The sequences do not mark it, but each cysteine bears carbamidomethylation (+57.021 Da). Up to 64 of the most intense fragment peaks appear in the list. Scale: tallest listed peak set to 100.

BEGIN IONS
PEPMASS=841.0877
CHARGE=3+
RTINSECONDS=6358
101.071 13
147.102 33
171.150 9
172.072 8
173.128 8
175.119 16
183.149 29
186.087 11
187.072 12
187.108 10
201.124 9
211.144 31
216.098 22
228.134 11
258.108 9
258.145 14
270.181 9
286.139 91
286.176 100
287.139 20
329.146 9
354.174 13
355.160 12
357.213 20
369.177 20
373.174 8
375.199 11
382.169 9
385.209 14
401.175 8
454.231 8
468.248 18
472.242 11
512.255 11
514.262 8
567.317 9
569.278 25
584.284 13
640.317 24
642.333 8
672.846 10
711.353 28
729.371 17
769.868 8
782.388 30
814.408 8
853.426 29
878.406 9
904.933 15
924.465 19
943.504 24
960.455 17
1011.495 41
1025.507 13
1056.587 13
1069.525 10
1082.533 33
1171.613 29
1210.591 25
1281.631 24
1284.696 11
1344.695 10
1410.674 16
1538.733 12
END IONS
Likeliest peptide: ADVVSLQGNVQEAQASAAAAAGHAER
Probability correct: 99%
Modifications: none
Chemical formula: C103H169N35O39
Theoretical neutral mass: 2520.2317 Da
Precursor error: +3.8 ppm
Intensity explained: 65%
Protein: Uncharacterized protein (CHLRE_11g467950v5, A0A2K3D829)
Protein positions: 306-331
Organism: Chlamydomonas reinhardtii
Residues the ladder does not order: A1-D2, L6-Q7, G8-V10, A24-E25
Explained peaks: [(101.07, "immonium Q"), (172.07, "int GN"), (173.13, "int SL-CO"), (175.12, "y1"), (186.09, "int QG"), (187.07, "b2"), (187.11, "int VS"), (201.12, "int SL"), (228.13, "int VQ"), (258.11, "int QE"), (258.15, "a3"), (286.14, "b3"), (286.18, "int VVS"), (329.15, "int QEA"), (357.21, "a4"), (375.20, "y3"), (385.21, "b4"), (454.23, "b5-H2O"), (472.24, "b5"), (512.26, "y4"), (567.32, "b6-H2O"), (569.28, "y5"), (640.32, "y6"), (711.35, "y7"), (769.87, "y16++"), (782.39, "y8"), (853.43, "y9"), (904.93, "y19++"), (924.47, "y10"), (960.46, "y20-NH3++"), (1011.50, "y11"), (1025.51, "y21++"), (1082.53, "y12"), (1210.59, "y13"), (1281.63, "y14"), (1410.67, "y15"), (1538.73, "y16")]

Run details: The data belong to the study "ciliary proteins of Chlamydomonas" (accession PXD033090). organism=Chlamydomonas reinhardtii. Cilia isolated by pH shock deciliation and sucrose gradient; RIPA lysis, acetone precipitation, reduction/alkylation, trypsin digestion in SDC; nano-LC C18 (EASY-nLC1200) on Q Exactive HF-X, DDA top 20 HCD; label-free quantification. Sample conditions: strain: 21gr (CC-1690, mt+); genotype: wild type; material: cilia. Proteins were cut into peptides with trypsin. Fragmentation: HCD.